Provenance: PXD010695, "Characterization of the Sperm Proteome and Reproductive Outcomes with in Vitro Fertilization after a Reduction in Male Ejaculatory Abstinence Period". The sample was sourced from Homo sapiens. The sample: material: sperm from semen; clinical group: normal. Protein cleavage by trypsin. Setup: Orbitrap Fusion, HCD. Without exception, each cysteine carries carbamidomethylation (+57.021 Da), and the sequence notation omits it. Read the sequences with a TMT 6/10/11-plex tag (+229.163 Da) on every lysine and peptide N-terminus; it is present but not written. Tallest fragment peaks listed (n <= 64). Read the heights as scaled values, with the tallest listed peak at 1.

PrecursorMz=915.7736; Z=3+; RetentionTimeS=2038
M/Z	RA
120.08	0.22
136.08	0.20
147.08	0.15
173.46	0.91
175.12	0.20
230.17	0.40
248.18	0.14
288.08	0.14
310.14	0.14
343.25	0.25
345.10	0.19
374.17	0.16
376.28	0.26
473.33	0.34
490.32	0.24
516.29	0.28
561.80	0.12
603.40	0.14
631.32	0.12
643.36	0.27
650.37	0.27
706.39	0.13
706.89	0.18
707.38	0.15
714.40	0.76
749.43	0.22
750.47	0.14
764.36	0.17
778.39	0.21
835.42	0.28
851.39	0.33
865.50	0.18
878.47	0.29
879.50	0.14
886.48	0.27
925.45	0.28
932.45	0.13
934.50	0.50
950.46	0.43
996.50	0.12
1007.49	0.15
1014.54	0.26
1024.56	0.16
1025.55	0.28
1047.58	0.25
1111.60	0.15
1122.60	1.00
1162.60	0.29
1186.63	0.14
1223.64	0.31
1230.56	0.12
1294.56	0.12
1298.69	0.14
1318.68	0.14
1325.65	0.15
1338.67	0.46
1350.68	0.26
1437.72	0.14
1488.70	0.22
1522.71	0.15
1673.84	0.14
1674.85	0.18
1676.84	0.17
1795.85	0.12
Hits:
* M(+15.99)CINSVGN(+0.98)GDIDTPFEVSQFLR: 90%
Mods: oxidation on M1 and deamidation on N8
Calculated mass: 2744.2989 Da
Mass error: +0.0 ppm
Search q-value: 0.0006
From protein: Translin-associated protein X (TSNAX, Q99598)
Protein positions: 201-222
Observed mass: 2744.299 Da
Residues whose order the peaks leave open: M1-N4, N8-D10, S18-L21
Peak assignments:
175.12,y1
650.37,y5
749.43,y6
878.47,y7
1025.55,y8
1122.60,y9
561.80,y9++
1223.64,y10
1338.67,y11
1795.85,y16
764.36,b4
851.39,b5
950.46,b6
1007.49,b7
1294.56,b10
932.45,b6-H2O
1230.56,b10-CH4SO
288.08,N(+0.98)GD internal
345.10,GN(+0.98)GD internal
374.17,PFE internal
120.08,F immonium
230.17,whole tag